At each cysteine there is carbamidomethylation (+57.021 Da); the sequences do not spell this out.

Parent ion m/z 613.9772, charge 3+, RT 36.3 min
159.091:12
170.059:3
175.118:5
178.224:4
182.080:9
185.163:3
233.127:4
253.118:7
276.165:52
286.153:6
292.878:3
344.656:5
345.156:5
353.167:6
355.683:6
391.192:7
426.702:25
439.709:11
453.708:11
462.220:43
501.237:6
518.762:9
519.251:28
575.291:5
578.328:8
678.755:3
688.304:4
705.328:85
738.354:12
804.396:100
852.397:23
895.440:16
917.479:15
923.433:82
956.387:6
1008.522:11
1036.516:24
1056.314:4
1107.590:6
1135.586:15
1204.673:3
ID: TGRPYYNAIVWQDTR
Confidence: near certain, 99%
Molecular formula: C83H122N24O24
Theoretical neutral mass: 1838.9064 Da
Precursor error: +1.8 ppm
Cleavages seen: 10 of 14
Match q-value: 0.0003
Taxon: Mycolicibacterium smegmatis
Interpreted peaks:
159.091 → imm. W
175.118 → y1+
276.165 → y2+
286.153 → VW internal
344.656 → y5-NH3++
353.167 → y5++
391.192 → y3+
426.702 → b7++
453.708 → b8-NH3++
462.220 → b8++
501.237 → y4-H2O+
518.762 → b9++
519.251 → y4+
575.291 → b5+
688.304 → y5-NH3+
705.328 → y5+
738.354 → b6+
804.396 → y6+
852.397 → b7+
895.440 → a8+
917.479 → y7+
923.433 → b8+
1008.522 → a9+
1036.516 → b9+
1107.590 → a10+
1135.586 → b10+

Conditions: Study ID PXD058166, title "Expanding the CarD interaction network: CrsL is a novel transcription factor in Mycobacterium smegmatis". The sample comes from Mycolicibacterium smegmatis. The sample: material: cells; genotype: ApeB-FLAG; treatment: anhydrotetracycline induction; dose: 10 ng/mL anhydrotetracycline; time: exponential phase (6 h); medium: Middlebrook 7H9 with 0.2% glycerol and 0.05% Tween 80; extract: anti-FLAG immunoprecipitation eluate. The proteins were cleaved with trypsin. Spectra were acquired by HCD fragmentation; the instrument was Orbitrap Fusion Lumos.